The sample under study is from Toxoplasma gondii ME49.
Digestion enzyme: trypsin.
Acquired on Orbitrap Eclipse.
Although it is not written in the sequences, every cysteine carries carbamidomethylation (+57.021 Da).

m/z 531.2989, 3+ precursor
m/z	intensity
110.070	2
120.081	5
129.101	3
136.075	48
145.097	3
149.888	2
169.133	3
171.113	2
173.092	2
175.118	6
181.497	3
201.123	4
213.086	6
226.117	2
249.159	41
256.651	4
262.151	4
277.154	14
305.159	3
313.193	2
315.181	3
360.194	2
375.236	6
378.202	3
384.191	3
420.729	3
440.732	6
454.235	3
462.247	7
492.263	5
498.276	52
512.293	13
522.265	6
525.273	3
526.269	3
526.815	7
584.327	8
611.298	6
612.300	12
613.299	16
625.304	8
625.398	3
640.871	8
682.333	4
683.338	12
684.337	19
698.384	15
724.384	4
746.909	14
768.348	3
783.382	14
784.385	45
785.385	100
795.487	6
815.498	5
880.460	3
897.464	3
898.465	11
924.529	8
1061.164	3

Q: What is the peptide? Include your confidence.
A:
1) VPDLDKEGLLHISR (99%)

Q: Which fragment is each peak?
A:
y1 175.118
y2 262.151
y3 375.236
y4 512.293
y4^2 256.651
y5^2 313.193
y7 795.487
y8 924.529
y9^2 526.815
y10^2 584.327
y11^2 640.871
y12^2 698.384
y13^2 746.909
y13^3 498.276
a2 169.133
H immonium 110.070
Apparently also in the isolation window: YLTASAMFR (2+), giving b2 277.154, b3 378.202, y5 611.298, y6 682.333, y7 783.382